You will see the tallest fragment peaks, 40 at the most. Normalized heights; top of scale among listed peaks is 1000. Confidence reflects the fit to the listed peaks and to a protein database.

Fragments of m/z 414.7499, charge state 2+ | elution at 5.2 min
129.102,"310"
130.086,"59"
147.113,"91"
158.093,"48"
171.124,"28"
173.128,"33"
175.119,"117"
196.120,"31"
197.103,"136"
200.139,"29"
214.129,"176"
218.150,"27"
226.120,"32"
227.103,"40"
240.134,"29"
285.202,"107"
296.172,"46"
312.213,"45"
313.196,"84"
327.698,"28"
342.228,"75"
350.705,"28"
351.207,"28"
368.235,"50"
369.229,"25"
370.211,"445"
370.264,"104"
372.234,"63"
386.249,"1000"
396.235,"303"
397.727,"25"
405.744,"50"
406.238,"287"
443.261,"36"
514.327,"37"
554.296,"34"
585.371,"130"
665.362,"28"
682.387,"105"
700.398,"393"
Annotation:
* 147.113 = y1
* 218.150 = y2
* 585.371 = y6
* 700.398 = y7
* 350.705 = y7 2+
* 443.261 = b4
* 682.387 = b7
* 129.102 = y1-H2O
* 130.086 = y1-NH3
* 200.139 = y2-H2O
* 226.120 = b2-H2O
* 227.103 = b2-NH3
* 665.362 = b7-NH3
* 405.744 = prec-H2O 2+
* 406.238 = prec-NH3 2+
* 240.134 = PAA internal
Proposed peptide: KDAKPAAK
Estimated confidence: 0.99
Alternatives: -
Mods: none
Formula: C36H65N11O11
Precursor error: -1.5 ppm
Matched intensity: 35%
Cleavages seen: 5 of 7
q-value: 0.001
Termini: one end was not made by the enzyme

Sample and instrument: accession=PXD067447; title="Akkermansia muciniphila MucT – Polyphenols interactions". Source organism: Akkermansia muciniphila ATCC BAA-835. Sample details: strain: MucT (ATCC BAA-835); material: cells; medium: basal medium; treatment: vehicle control; time: 21 h. The protease used was trypsin. Instrument = Orbitrap Exploris 480; fragmentation = HCD.